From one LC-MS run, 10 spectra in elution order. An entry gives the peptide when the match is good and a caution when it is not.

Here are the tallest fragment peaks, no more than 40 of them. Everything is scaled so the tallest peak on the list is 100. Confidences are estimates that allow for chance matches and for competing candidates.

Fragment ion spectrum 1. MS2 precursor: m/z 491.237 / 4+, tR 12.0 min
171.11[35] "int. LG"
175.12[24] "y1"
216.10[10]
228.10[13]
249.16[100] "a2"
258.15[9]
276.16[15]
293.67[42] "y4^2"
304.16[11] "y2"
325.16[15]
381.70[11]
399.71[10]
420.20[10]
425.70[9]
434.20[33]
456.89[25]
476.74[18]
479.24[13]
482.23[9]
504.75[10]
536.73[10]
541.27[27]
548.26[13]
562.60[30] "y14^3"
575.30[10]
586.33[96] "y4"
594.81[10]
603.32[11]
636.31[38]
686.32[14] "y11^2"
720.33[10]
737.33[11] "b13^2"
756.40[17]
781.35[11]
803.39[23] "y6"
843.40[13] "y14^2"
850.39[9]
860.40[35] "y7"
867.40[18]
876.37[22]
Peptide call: YIADKHNM(ox)LGGC(cam)PK(cam)ER, fair; alternatively YIADKHNM(ox)LGGC(cam)PKE(cam)R, speculative
Localization is not certain.

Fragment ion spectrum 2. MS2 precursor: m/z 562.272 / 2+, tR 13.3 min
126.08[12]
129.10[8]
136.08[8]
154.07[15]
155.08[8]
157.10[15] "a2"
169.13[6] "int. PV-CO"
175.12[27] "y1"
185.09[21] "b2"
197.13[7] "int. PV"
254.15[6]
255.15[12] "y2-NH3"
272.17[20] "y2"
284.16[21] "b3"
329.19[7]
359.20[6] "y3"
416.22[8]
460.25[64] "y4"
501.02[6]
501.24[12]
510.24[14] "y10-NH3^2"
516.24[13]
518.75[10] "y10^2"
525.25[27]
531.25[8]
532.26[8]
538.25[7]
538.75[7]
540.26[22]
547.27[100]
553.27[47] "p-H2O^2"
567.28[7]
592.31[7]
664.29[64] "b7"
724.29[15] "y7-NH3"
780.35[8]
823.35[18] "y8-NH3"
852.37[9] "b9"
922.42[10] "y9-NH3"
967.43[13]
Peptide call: SPVVSGDTSPR with a sodium ion in place of a proton (+21.982 Da) (unlocalised), good

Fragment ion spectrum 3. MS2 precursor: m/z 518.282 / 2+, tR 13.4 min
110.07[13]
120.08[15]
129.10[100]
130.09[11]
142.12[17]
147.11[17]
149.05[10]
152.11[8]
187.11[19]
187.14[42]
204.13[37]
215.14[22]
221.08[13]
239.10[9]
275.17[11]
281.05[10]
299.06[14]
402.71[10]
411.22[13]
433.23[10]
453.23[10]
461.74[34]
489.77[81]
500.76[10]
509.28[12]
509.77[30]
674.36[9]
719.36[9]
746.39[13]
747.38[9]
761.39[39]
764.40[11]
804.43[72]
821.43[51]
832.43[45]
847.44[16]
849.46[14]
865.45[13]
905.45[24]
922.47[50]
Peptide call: no reliable match

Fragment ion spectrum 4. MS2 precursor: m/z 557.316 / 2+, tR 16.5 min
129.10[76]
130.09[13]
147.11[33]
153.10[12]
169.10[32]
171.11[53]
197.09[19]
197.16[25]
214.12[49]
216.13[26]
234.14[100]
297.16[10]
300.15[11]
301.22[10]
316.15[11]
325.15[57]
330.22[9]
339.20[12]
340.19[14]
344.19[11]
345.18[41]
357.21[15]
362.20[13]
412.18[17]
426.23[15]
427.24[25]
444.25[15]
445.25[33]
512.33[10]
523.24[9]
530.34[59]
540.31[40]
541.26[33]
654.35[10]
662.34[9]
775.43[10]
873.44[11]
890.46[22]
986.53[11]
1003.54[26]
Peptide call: no reliable match

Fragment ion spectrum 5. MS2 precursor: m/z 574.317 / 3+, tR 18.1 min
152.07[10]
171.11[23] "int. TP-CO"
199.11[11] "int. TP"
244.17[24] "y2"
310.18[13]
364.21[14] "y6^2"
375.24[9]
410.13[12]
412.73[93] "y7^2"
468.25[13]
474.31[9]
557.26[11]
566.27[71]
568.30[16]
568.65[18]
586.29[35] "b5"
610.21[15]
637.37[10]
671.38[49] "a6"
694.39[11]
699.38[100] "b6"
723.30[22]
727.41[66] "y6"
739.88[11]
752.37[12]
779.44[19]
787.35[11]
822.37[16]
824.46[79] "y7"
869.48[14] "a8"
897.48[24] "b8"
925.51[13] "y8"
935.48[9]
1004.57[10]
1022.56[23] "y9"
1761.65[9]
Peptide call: (cam)-SRTPSLPTPPTREPK, speculative

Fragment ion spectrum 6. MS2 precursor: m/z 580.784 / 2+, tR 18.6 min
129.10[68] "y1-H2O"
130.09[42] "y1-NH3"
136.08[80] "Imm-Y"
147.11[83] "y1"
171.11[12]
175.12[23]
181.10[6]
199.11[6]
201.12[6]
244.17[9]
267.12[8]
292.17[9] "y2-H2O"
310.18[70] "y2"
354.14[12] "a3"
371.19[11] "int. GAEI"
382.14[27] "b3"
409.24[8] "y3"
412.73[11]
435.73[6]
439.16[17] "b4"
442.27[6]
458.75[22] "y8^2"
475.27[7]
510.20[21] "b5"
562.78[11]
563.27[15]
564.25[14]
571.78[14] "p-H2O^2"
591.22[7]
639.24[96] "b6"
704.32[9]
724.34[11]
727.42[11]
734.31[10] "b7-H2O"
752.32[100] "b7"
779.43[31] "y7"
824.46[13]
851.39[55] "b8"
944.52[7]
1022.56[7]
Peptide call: (fo)-TDHGAEIVYK, fair; alternatively T(fo)DHGAEIVYK, speculative
Localization is not certain.

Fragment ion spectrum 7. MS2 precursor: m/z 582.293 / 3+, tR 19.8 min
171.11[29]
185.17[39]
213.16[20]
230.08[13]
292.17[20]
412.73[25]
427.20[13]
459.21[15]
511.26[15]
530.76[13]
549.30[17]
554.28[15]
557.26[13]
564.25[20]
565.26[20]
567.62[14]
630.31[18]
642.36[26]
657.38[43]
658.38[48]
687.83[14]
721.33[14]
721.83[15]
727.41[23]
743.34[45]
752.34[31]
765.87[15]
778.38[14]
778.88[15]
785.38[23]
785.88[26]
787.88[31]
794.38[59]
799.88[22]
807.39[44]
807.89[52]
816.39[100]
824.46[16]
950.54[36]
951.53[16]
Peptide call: no peptide assigned

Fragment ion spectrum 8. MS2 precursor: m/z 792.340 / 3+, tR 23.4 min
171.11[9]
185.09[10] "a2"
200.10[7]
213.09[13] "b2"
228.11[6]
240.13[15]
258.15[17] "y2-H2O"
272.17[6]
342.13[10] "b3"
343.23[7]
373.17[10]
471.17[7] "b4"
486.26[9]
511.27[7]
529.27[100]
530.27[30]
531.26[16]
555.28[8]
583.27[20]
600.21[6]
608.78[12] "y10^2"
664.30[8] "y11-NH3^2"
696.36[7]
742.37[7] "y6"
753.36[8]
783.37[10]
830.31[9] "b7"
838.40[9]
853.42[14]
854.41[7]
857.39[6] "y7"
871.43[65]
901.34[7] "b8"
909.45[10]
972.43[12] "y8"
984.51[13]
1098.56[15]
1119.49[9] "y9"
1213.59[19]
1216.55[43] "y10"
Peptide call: DPEEETEAQQPFDDSLEHEK as its M+2 isotope, firm
Cleavages seen: 10 of 19 | Residues the ladder does not order: D1-P2, E5-E7, S15-K20

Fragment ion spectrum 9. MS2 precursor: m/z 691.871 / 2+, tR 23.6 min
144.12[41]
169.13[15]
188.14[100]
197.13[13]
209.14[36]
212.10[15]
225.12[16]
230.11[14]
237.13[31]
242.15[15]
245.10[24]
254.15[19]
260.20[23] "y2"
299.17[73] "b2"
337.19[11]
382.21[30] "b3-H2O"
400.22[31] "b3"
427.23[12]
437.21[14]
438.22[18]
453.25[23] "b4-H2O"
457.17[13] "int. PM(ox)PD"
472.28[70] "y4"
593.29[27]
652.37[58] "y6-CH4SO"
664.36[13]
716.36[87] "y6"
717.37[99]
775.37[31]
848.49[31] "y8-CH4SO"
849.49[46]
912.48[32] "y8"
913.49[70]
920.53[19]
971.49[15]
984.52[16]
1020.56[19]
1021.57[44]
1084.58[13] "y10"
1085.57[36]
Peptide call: (cam)-LQTAPVPM(ox)PDLK, fair; alternatively (cam)-LQTAPVP(ox)MPDLK, speculative
Localization is not certain.

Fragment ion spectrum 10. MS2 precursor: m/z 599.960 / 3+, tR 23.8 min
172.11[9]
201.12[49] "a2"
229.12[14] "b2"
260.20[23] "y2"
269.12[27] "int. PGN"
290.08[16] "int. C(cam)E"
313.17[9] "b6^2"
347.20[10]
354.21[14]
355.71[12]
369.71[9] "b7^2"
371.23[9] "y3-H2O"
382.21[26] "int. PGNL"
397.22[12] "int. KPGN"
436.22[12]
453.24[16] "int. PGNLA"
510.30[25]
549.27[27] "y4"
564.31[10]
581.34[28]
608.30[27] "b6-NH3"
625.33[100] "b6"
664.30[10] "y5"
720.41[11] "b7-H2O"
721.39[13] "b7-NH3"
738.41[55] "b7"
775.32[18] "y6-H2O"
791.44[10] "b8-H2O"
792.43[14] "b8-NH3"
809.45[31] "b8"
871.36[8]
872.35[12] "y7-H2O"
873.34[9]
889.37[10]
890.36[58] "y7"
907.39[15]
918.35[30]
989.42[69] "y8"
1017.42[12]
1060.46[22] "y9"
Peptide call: DLKPGNLAVN(-nh3)EDC(cam)ELK, fair

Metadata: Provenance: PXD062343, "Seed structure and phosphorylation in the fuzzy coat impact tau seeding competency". The sample comes from Homo sapiens. The study asks how tau filament core structure and phosphorylation of the disordered fuzzy coat affect tau seeding in primary neurons and mice. For the proteomics part, tau was phosphorylated in vitro with single kinases (CK1 delta, GSK3 beta, SAPK4) or a combination of all three. Excised gel bands were analysed by LC-MS/MS to map phosphorylation sites against untreated tau, with one run per treatment. Sample details: treatment: GSK3 beta + SAPK4 (MAPK13) + CK1 delta kinases. Protease: trypsin. These are HCD spectra acquired on Orbitrap Exploris 480.